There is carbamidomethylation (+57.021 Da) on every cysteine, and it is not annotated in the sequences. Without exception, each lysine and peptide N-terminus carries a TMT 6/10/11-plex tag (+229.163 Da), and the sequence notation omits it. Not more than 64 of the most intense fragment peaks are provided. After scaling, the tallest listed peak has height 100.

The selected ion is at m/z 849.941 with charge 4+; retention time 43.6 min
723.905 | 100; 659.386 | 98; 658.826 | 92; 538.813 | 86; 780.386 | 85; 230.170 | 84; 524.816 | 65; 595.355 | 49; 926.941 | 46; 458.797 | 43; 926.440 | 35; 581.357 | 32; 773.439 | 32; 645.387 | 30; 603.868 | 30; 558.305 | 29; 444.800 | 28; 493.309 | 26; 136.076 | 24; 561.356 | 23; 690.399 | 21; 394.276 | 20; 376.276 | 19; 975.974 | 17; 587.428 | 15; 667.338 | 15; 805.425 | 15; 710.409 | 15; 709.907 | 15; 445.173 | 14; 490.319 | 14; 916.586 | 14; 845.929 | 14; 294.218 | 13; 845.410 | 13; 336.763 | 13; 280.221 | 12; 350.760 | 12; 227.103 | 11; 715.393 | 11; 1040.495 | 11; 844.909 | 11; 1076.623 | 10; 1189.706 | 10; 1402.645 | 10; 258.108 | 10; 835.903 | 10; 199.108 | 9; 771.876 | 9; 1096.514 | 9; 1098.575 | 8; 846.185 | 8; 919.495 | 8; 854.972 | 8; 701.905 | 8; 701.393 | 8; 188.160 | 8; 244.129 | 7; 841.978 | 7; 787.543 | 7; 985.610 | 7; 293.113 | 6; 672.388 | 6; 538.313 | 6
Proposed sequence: KLSECLQEVYEPEW(diox)PGRDEANK (prob. 0.90)
Chemical formula: C140[13C]12H237N34[15N]3O48S
Matched intensity: 77%
Backbone bonds with an ion: 18 of 21
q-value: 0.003
Observed mass: 3395.735 Da
Labelled peaks: 376.28 is y1, 490.32 is y2, 561.36 is y3, 690.40 is y4, 805.43 is y5, 558.31 is y8 2+, 667.34 is y9 2+, 780.39 is y11 2+, 844.91 is y12 2+, 926.44 is y13 2+, 975.97 is y14 2+, 1040.50 is y15 2+, 587.43 is b1, 294.22 is b1 2+, 350.76 is b2 2+, 787.54 is b3, 394.28 is b3 2+, 916.59 is b4, 458.80 is b4 2+, 1076.62 is b5, 538.81 is b5 2+, 1189.71 is b6, 595.36 is b6 2+, 659.39 is b7 2+, 723.91 is b8 2+, 773.44 is b9 2+, 854.97 is b10 2+, 919.50 is b11 2+, 672.39 is y4-H2O, 1098.58 is y8-NH3, 658.83 is y9-NH3 2+, 771.88 is y11-NH3 2+, 835.90 is y12-H2O 2+, 715.39 is b8-NH3 2+, 199.11 is int EP-CO, 227.10 is int EP, 258.11 is int QE, 293.11 is int YE, 445.17 is int PEW(diox), 136.08 is Imm-Y, 230.17 is cleaved tag, 845.41 is y12 2+ isotope, 926.94 is y13 2+ isotope

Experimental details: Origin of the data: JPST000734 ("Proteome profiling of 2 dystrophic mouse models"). Species: Mus musculus. Experimental condition: strain: C57BL/6 background; material: tibialis anterior muscle; health: mixed: healthy and Duchenne muscular dystrophy models; multiplexed genotypes: wild type, mdx, mdx52 (3 mice each); fraction: IEF fraction 48. Digestion was done with trypsin. Spectra were acquired by HCD fragmentation; the instrument was Q Exactive.